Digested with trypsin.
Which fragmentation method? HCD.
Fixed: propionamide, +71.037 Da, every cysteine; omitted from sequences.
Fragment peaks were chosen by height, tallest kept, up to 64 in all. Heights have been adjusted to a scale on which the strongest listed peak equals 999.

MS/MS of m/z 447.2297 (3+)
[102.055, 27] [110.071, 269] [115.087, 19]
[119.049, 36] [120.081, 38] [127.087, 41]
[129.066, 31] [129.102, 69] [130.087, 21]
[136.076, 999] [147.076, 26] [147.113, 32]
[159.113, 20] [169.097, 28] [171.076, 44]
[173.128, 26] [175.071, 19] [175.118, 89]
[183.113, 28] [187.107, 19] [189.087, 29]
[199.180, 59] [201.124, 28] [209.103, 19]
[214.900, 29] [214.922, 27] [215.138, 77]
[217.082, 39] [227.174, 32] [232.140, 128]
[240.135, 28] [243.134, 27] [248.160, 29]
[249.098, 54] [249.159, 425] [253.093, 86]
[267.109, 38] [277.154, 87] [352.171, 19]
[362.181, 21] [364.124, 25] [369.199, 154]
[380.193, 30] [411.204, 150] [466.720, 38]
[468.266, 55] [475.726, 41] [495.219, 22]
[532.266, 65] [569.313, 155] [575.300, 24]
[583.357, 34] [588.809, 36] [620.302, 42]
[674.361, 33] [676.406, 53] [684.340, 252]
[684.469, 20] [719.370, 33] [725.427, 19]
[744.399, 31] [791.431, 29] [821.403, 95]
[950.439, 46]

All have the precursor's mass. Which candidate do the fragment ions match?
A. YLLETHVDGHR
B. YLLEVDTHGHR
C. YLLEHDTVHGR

C, sequence YLLEHDTVHGR. How many b and y ions match? 9 for A, 9 for B and 13 for C.

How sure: very high
Assigned peaks: 102.06 -> immonium E, 110.07 -> immonium H, 136.08 -> immonium Y, 173.13 -> int TV-CO, 175.12 -> y(1), 183.11 -> int TV-H2O, 189.09 -> int DT-CO, 199.18 -> int LL-CO, 201.12 -> int TV, 215.14 -> int LE-CO, 217.08 -> int DT, 227.17 -> int LL, 232.14 -> y(2), 243.13 -> int LE, 249.10 -> int EH-H2O, 249.16 -> a(2), 253.09 -> int HD, 267.11 -> int EH, 277.15 -> b(2), 352.17 -> y(3)-NH3, 362.18 -> int LEH-H2O, 369.20 -> y(3), 380.19 -> int LEH, 411.20 -> y(7)++, 466.72 -> y(8)-H2O++, 468.27 -> y(4), 475.73 -> y(8)++, 495.22 -> int LEHD, 532.27 -> y(9)++, 569.31 -> y(5), 588.81 -> y(10)++, 684.34 -> y(6), 821.40 -> y(7), 950.44 -> y(8)